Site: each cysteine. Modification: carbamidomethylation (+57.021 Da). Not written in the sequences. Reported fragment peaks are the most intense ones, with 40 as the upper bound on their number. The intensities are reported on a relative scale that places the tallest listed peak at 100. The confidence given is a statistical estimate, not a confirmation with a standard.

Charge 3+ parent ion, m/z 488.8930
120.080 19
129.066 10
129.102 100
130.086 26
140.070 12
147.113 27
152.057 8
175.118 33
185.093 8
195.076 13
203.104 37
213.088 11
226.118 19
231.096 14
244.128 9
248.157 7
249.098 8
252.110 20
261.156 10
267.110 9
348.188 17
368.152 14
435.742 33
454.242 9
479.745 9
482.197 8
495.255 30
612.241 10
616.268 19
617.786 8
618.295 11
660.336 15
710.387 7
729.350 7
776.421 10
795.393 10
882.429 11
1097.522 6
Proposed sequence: TEHNTSGDKFSNK
Est. probability: 0.99
Mods: none
Precursor mass error: -4.7 ppm
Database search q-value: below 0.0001
Protein: STE20-like serine/threonine-protein kinase (Slk, O08815)
Protein positions: 367-379
Species: Rattus norvegicus
Neutral mass: 1463.657 Da
Order not shown by the fragments: T1-E2, G7-K9
Annotated peaks:
120.080 19 imm(F)
129.066 10 unknown
129.102 100 y1-H2O
130.086 26 y1-NH3
140.070 12 unknown
147.113 27 y1
152.057 8 unknown
175.118 33 unknown
185.093 8 unknown
195.076 13 unknown
203.104 37 a2
213.088 11 b2-H2O
226.118 19 unknown
231.096 14 b2
244.128 9 y2-NH3
248.157 7 unknown
249.098 8 internal-EH-H2O
252.110 20 internal-HN
261.156 10 y2
267.110 9 internal-EH
348.188 17 y3
368.152 14 b3
435.742 33 unknown
454.242 9 unknown
479.745 9 unknown
482.197 8 b4
495.255 30 y4
612.241 10 unknown
616.268 19 unknown
617.786 8 y11(2+)
618.295 11 unknown
660.336 15 unknown
710.387 7 unknown
729.350 7 unknown
776.421 10 unknown
795.393 10 y7
882.429 11 y8
1097.522 6 y10

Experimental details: Taxon: Rattus norvegicus. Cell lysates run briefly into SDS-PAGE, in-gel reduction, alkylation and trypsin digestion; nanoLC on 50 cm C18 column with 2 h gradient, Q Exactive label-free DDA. The peptides come from proteins digested with trypsin. The instrument used was Q Exactive.